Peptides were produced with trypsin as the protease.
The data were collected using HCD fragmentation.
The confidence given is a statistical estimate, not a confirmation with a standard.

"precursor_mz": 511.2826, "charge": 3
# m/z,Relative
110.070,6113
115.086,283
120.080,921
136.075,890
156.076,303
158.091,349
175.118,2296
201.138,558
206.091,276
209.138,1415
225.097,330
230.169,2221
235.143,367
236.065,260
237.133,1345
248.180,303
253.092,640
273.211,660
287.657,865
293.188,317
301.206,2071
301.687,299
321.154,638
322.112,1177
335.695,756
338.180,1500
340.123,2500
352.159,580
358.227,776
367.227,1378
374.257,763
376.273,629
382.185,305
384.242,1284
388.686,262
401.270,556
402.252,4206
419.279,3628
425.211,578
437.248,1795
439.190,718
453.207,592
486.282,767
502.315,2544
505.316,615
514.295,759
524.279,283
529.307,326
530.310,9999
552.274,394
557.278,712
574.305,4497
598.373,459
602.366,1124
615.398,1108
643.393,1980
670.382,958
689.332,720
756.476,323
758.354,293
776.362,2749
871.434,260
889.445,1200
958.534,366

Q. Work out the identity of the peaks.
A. 175.118 y1 +R, 338.180 y2 +Y, 437.248 y3 +V, 574.305 y4 +H, 287.657 y4²⁺, 689.332 y5 +D, 776.362 y6 +S, 388.686 y6²⁺, 889.445 y7 +L, 301.206 b1 +[+229.1629]-A, 402.252 b2 +T, 530.310 b3 +Q, 643.393 b4 +I, 756.476 b5 +L, 958.534 b7 +SD, 158.091 y1-NH3, 321.154 y2-NH3, 557.278 y4-NH3, 758.354 y6-H2O, 871.434 y7-H2O, 384.242 b2-H2O, 273.211 a1, 374.257 a2, 502.315 a3, 615.398 a4, 209.138 int HV-CO, 225.097 int DH-CO, 237.133 int HV, 253.092 int DH, 322.112 int SDH-H2O, 340.123 int SDH, 352.159 int DHV, 439.190 int SDHV, 453.207 int LSDH, 110.070 immonium H, 136.075 immonium Y, 230.169 whole tag

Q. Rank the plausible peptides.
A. [+229.1629]-ATQILSDHVYR (0.99)

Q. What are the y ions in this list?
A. y1, y2, y3, y4, y5, y6 and y7.

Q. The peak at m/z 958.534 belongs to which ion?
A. m/z 958.534 is labelled b7, which refers to the first 7 residues (ATQILSD), charge 1+.

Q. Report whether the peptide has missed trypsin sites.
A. No, none.